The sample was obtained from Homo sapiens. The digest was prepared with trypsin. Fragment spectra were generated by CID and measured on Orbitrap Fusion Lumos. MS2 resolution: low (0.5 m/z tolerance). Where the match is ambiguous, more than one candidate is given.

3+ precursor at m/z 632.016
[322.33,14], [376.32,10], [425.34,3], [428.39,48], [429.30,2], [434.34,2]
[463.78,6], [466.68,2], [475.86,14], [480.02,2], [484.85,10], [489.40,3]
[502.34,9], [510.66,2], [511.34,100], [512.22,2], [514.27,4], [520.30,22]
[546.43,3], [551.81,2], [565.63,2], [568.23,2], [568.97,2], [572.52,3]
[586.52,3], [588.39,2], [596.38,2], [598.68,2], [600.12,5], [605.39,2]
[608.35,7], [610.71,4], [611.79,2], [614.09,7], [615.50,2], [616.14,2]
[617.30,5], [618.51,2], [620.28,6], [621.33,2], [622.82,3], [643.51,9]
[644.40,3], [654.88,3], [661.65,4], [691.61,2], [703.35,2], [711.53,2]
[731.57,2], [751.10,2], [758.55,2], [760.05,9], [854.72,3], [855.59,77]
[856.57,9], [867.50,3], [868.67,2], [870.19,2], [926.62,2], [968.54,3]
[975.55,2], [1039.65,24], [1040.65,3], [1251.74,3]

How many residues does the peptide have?
Length: 15 residues.

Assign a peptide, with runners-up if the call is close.
  (tmt)-ASSTGSFTAPDPGLK(tmt) (99%)

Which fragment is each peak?
376.32 (y(1)) | 489.40 (y(2)) | 546.43 (y(3)) | 643.51 (y(4)) | 322.33 (y(4)++) | 758.55 (y(5)) | 855.59 (y(6)) | 428.39 (y(6)++) | 926.62 (y(7)) | 463.78 (y(7)++) | 514.27 (y(8)++) | 867.50 (b(7)) | 434.34 (b(7)++) | 968.54 (b(8)) | 484.85 (b(8)++) | 1039.65 (b(9)) | 520.30 (b(9)++) | 1251.74 (b(11)) | 760.05 (b(14)++) | 425.34 (b(7)-H2O++) | 475.86 (b(8)-H2O++) | 511.34 (b(9)-H2O++) | 751.10 (b(14)-H2O++) | 644.40 (y(4) M+1) | 856.57 (y(6) M+1) | 868.67 (b(7) M+1) | 1040.65 (b(9) M+1)

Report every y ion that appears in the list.
y1, y2, y3, y4, y5, y6, y7 and y8.

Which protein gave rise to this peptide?
SURP and G-patch domain-containing protein 1 (SUGP1, Q8IWZ8), residues 321 to 335.